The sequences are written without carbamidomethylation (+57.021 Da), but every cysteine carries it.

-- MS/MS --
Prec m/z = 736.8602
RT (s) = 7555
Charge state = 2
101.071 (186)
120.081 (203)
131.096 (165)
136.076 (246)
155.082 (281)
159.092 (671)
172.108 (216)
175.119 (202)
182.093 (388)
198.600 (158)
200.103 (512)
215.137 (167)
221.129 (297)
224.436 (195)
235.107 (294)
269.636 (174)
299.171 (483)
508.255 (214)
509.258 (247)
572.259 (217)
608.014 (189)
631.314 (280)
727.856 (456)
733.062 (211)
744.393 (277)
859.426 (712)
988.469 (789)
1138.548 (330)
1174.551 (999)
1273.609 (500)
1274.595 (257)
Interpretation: QAVWEDLQEQAR
Assignment confidence: secure, 99%
Chemical formula: C63H97N19O22
Monoisotopic mass: 1471.7056 Da
Matched intensity: 63%
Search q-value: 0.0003
Taxon: Physcomitrium patens
Identified fragments: 101.071 -> a1; 159.092 -> imm(W); 172.108 -> a2; 175.119 -> y1; 182.093 -> b2-H2O; 200.103 -> b2; 299.171 -> b3; 631.314 -> y5; 727.856 -> prec-H2O 2+; 744.393 -> y6; 859.426 -> y7; 988.469 -> y8; 1174.551 -> y9; 1273.609 -> y10

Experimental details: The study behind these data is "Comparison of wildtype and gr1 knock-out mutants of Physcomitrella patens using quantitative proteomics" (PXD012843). The specimen is from Physcomitrium patens. The sample: material: protonema; treatment: high light; time: 1 h; mixed genotypes: wild type background (plastid roGFP2 sensor line) and gr1 knockout. The digestion used trypsin. Setup: Q Exactive, HCD.